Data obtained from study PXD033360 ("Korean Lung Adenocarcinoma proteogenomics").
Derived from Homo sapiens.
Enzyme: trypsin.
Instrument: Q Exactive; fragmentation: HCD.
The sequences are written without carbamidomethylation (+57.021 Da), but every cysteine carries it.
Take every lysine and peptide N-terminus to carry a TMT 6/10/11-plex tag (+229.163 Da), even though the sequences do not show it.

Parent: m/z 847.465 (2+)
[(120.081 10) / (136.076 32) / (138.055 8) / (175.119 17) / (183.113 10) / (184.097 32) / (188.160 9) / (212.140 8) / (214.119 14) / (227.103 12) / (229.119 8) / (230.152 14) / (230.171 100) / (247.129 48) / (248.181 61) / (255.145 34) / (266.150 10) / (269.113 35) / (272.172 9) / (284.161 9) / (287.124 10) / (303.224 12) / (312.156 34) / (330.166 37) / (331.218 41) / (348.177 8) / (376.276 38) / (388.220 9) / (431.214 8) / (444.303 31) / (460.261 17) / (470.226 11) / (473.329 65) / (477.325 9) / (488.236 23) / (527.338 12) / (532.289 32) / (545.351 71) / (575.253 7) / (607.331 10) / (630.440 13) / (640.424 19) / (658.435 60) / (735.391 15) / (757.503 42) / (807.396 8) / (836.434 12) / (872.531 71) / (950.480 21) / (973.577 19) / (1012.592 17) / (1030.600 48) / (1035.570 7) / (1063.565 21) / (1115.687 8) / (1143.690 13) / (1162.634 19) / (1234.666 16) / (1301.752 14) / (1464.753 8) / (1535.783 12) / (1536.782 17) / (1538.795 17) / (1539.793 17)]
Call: TEFQTNLVPYPR
Est. probability: 90%
Formula: C75[13C]4H121N18[15N]O22
Calculated monoisotopic mass: 1692.9038 Da
Intensity explained: 29%
Neutral mass: 1692.915 Da
Termini: one end was not made by the enzyme
Interpreted peaks: 175.119 = y1 | 272.172 = y2 | 532.289 = y4 | 1234.666 = y10 | 331.218 = b1 | 460.261 = b2 | 607.331 = b3 | 735.391 = b4 | 836.434 = b5 | 950.480 = b6 | 1063.565 = b7 | 1162.634 = b8 | 255.145 = y2-NH3 | 303.224 = a1 | 1035.570 = a7 | 120.081 = immonium F | 136.076 = immonium Y | 230.171 = whole tag